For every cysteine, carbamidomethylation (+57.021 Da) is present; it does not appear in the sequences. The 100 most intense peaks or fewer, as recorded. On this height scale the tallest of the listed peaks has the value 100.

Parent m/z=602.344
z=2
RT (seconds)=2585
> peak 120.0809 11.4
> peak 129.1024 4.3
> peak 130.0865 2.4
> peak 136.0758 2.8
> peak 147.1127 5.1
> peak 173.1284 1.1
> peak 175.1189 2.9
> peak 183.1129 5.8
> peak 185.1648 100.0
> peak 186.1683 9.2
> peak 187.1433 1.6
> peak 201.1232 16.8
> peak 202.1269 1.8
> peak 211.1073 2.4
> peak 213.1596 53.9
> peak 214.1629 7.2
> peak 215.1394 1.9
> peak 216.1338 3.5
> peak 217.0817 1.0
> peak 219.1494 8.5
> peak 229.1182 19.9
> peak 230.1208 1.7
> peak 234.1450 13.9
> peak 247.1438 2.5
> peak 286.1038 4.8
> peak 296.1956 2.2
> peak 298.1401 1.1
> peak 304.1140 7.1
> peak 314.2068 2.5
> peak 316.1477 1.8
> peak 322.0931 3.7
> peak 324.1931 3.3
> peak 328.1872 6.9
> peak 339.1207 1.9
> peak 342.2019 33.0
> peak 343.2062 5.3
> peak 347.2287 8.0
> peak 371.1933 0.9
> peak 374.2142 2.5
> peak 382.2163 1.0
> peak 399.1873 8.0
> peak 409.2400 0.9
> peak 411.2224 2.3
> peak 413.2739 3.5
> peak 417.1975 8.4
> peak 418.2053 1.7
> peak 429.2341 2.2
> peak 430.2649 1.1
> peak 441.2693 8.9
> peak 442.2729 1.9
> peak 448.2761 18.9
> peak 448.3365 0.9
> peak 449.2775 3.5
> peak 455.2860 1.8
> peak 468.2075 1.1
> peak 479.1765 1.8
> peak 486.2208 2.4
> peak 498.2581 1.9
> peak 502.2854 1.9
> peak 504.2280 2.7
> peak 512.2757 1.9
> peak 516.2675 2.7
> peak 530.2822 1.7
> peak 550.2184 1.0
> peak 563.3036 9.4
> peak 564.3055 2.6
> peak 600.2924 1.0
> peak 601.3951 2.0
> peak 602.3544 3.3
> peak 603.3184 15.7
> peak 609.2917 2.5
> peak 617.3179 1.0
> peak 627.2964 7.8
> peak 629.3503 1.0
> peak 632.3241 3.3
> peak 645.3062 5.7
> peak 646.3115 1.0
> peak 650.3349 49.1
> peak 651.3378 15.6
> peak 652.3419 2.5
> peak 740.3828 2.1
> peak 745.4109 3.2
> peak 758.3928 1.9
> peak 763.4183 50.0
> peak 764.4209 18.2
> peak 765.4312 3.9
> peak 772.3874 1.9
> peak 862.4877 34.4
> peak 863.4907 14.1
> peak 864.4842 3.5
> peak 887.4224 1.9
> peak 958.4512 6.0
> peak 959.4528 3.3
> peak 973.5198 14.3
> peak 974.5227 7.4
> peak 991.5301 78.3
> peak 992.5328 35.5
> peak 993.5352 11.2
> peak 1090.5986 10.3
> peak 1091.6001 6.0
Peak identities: {"129.1024": "y1-H2O", "130.0865": "y1-NH3", "147.1127": "y1", "173.1284": "internal IS-CO", "183.1129": "internal IS-H2O", "185.1648": "a2", "186.1683": "a2 M+1", "187.1433": "internal TL-CO", "201.1232": "internal IS", "202.1269": "internal IS M+1", "211.1073": "internal VE-H2O", "213.1596": "b2", "214.1629": "b2 M+1", "215.1394": "internal TL", "216.1338": "y2-H2O", "217.0817": "internal DT", "229.1182": "internal VE", "230.1208": "internal VE M+1", "234.1450": "y2", "286.1038": "internal SDT-H2O", "298.1401": "internal ISD-H2O", "304.1140": "internal SDT", "314.2068": "a3", "316.1477": "internal ISD", "324.1931": "b3-H2O", "328.1872": "internal VEV", "342.2019": "b3", "343.2062": "b3 M+1", "347.2287": "y3", "382.2163": "y7²⁺", "413.2739": "a4", "417.1975": "internal ISDT", "429.2341": "internal EVIS", "430.2649": "y4-H2O", "441.2693": "b4", "442.2729": "b4 M+1", "448.2761": "y4", "449.2775": "y4 M+1", "563.3036": "y5", "564.3055": "y5 M+1", "632.3241": "y6-H2O", "650.3349": "y6", "651.3378": "y6 M+1", "652.3419": "y6 M+2", "745.4109": "y7-H2O", "763.4183": "y7", "764.4209": "y7 M+1", "765.4312": "y7 M+2", "862.4877": "y8", "863.4907": "y8 M+1", "973.5198": "y9-H2O", "974.5227": "y9-H2O M+1", "991.5301": "y9", "992.5328": "y9 M+1", "993.5352": "y9 M+2", "1090.5986": "y10", "1091.6001": "y10 M+1"}
Leading candidate: IVEVISDTLSK
Confidence: high, 99%
Runners-up: none found
PTMs: none | Formula: C53H94N12O19 | Source protein: Chromogranin-A (CHGA, P10645) | Protein positions: 36-46 | Order taken from the database: none

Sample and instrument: organism=Homo sapiens. Ion dissociation was performed by HCD.